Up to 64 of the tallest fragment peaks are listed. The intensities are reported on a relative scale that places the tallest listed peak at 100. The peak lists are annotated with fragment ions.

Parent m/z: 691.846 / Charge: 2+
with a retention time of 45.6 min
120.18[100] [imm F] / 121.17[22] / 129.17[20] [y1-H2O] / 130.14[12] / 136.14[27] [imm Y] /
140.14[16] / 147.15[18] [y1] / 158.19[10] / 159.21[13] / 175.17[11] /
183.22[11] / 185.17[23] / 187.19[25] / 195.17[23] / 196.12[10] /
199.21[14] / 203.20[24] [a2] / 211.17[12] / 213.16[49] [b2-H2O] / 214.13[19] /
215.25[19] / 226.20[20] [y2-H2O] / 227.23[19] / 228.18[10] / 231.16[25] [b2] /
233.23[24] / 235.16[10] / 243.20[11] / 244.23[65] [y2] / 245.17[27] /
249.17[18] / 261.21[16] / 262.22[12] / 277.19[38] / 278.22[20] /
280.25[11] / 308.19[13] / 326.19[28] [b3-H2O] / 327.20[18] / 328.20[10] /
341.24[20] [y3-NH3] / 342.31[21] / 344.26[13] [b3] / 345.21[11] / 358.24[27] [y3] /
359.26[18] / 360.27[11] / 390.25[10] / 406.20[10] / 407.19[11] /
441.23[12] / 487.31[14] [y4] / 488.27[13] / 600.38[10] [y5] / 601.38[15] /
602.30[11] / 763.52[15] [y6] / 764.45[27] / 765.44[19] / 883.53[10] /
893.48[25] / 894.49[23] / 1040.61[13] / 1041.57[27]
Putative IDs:
  ETLFEYLENPK: high
Elemental formula: C64H95N13O21; Monoisotopic mass: 1381.6765 Da; Matched intensity: 38%; Backbone bonds with an ion: 8 of 10; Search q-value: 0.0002; Protein: Cytochrome c (cytC, P00038); Species: Apis mellifera; Measured neutral mass: 1381.677 Da; Residues the ladder does not order: E1-T2, F4-E5

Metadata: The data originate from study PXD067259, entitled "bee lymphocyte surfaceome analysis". This sample is of Apis mellifera origin. Recorded for this sample: material: hemocytes; extract: cell-surface tryptic shaving peptides. The protease used was trypsin. How were the spectra acquired? On Orbitrap Exploris 240, using HCD. MS2 resolution: low (0.5 m/z tolerance).